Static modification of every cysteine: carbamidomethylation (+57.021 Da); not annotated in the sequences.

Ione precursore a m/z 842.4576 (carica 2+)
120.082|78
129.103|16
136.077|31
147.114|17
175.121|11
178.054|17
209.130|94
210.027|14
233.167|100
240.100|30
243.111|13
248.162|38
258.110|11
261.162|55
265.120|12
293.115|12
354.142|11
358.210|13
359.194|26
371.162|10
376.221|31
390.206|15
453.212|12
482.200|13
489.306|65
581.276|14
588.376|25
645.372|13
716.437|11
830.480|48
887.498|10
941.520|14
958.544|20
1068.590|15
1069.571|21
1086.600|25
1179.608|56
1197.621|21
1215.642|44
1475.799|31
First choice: QVLGAESPLYHLGATK
Match confidence: 90%
Elemental formula: C76H122N20O23 | Calculated monoisotopic mass: 1682.8992 Da | Error: +0.9 ppm | Share of listed intensity explained: 34% | Backbone bonds with an ion: 6 of 15 | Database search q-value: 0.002 | Protein match: Unconventional myosin-XVB (MYO15B, Q96JP2) | Location: 1363-1378 | Precursor neutral mass: 1682.901 Da | Specificity: one end was not made by the enzyme
Annotation: {"y5": 489.306, "y11": 1215.642, "y2": 248.162, "y4": 376.221, "imm(Y)": 136.077, "GAE-H2O internal": 240.100, "y4-NH3": 359.194, "y10": 1086.600, "y10-NH3": 1069.571, "y1": 147.114, "y1-H2O": 129.103, "y10-H2O": 1068.590, "y4-H2O": 358.210, "GAE internal": 258.110}

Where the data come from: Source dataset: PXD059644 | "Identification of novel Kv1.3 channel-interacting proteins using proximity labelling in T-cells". The sample comes from Homo sapiens. Protein cleavage by trypsin. The measurements were made on Q Exactive. Multiply charged fragments may be listed at their singly charged m/z, since the data were charge-deconvoluted.